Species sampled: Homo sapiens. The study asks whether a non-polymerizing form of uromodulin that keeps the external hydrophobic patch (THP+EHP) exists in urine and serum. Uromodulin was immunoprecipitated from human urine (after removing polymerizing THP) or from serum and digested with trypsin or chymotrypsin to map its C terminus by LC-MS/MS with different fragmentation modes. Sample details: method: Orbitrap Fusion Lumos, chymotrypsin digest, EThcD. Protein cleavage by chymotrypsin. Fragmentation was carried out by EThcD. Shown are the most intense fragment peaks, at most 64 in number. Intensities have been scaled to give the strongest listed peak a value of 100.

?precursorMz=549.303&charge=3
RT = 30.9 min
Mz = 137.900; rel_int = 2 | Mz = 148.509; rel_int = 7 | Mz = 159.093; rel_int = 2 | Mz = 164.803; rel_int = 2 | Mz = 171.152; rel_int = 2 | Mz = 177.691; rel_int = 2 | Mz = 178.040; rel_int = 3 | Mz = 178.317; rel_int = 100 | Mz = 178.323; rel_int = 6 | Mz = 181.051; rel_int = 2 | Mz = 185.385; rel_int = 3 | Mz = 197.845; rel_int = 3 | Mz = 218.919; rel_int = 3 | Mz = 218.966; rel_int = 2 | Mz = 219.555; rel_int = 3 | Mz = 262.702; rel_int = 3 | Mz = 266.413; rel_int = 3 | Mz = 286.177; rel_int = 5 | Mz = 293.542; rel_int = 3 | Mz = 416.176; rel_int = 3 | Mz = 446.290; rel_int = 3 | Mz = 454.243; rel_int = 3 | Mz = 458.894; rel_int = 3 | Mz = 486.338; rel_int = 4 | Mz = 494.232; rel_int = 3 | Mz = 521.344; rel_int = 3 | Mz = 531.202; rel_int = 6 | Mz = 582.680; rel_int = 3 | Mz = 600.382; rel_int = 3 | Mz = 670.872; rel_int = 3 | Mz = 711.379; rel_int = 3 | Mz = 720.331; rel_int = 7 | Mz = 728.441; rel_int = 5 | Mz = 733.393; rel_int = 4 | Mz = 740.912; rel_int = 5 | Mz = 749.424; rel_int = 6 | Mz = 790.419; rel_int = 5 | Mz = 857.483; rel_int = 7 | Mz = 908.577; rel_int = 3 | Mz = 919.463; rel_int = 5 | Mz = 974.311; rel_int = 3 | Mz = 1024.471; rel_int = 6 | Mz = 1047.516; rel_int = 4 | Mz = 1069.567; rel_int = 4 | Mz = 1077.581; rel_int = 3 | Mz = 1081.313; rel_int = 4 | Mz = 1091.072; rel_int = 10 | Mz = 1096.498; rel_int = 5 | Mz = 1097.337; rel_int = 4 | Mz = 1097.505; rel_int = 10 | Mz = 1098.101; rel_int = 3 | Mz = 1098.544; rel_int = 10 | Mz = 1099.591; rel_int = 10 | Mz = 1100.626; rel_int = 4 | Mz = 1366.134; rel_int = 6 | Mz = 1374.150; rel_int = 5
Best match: VAIKGNQESPKATGVF (probable)
PTMs: none
Chemical formula: C73H120N20O23
Matched intensity: 13%
From protein: Fibronectin (FN1, P02751)
Location: 1067-1082
Protein's organism: Homo sapiens
Measured neutral mass: 1644.887 Da
Fragment matches: 790.419 (z8), 919.463 (z9 +E), 1047.516 (z10 +Q), 740.912 (b15 2+), 486.338 (c5), 600.382 (c6 +N), 728.441 (c7 +Q), 857.483 (c8 +E), 749.424 (c15 2+)